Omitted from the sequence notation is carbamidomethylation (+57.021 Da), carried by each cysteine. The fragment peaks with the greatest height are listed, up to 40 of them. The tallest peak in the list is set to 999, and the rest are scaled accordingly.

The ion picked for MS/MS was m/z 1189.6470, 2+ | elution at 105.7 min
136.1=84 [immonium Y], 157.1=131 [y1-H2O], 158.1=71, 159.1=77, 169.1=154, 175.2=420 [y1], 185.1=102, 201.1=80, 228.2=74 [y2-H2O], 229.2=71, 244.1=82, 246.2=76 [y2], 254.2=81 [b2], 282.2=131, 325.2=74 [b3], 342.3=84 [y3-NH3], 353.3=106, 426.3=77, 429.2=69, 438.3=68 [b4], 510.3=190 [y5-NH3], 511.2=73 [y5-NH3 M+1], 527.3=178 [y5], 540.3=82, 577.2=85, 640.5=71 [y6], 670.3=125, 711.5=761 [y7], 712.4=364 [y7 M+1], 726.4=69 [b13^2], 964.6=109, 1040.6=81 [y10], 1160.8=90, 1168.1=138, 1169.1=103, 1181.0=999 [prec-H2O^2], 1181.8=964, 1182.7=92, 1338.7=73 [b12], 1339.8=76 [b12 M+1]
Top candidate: RPALFVASYFGELTDALPALAR (90%)
Mods: none
Calculated monoisotopic mass: 2377.2794 Da
Precursor error: +0.0 ppm
Bonds covered: 10 of 21

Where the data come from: Biological source: Mycolicibacterium smegmatis. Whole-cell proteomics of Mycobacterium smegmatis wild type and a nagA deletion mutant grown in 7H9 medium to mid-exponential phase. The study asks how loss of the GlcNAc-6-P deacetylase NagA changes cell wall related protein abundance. Cells grown in 7H9 to OD600 0.8, lysed by lysozyme, bead-beating and sonication; proteins run briefly on SDS-PAGE, in-gel trypsin digestion; nanoLC on Orbitrap Fusion, HCD, label-free. Recorded for this sample: material: whole cells; medium: Middlebrook 7H9; time: mid-exponential phase (OD600 0.8); genotype: wild type. Peptides were produced with trypsin as the protease. Data were collected on Orbitrap Fusion. Fragment m/z values are accurate only to about 0.5.